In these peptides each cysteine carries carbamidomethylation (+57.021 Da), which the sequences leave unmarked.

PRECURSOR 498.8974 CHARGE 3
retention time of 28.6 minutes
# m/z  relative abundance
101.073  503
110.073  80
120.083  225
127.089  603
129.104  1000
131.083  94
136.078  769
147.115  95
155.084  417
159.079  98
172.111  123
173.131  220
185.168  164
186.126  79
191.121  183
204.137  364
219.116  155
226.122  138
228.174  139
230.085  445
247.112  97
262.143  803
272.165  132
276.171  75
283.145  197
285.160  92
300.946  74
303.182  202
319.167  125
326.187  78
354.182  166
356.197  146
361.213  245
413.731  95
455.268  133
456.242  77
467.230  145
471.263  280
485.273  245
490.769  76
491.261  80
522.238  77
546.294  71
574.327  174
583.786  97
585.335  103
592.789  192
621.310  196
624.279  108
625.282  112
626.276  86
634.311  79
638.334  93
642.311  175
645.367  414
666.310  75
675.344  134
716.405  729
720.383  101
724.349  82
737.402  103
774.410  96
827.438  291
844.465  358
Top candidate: YM[Oxidation]GTDHVENIDGK
Estimated probability: 0.99
Modifications: oxidation on M2
Elemental formula: C62H95N17O24S
Calculated mass: 1493.6457 Da
Error: +16.5 ppm
Bonds covered: 9 of 12
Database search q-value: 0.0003
From protein: Chaperone protein DnaK (dnaK, A0A1D2KP24)
Protein positions: 70-82
Species: Brochothrix thermosphacta
Ion assignments:
* 110.073 = imm. H
* 129.104 = y1-H2O
* 136.078 = imm. Y
* 147.115 = y1
* 186.126 = y2-H2O
* 204.137 = y2
* 247.112 = b2-CH4SO
* 319.167 = y3
* 456.242 = y8^2+
* 546.294 = y5
* 583.786 = y11-H2O^2+
* 592.789 = y11^2+
* 634.311 = y12-CH4SO^2+
* 666.310 = y12^2+
* 675.344 = y6
* 774.410 = y7
Apparently also in the isolation window: GPQAANVVKD, 2+, precursor 499.77. Ions: b2 155.084, y2 262.143, b3 283.145, b4 354.182, y3 361.213, y5 574.327, b7 638.334, y6 645.367, y7 716.405, b8 737.402, y8 844.465

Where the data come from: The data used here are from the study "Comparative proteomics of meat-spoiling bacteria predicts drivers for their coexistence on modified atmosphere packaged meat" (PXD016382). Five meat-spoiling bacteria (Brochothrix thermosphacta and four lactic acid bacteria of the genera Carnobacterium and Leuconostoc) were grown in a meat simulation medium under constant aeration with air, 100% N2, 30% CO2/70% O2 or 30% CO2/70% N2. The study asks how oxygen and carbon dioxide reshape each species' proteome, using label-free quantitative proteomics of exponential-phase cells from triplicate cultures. Recorded for this sample: material: bacterial cells; medium: meat simulation medium; time: exponential growth phase. Proteolysis: trypsin. Instrument: Q Exactive HF-X; fragmentation: HCD.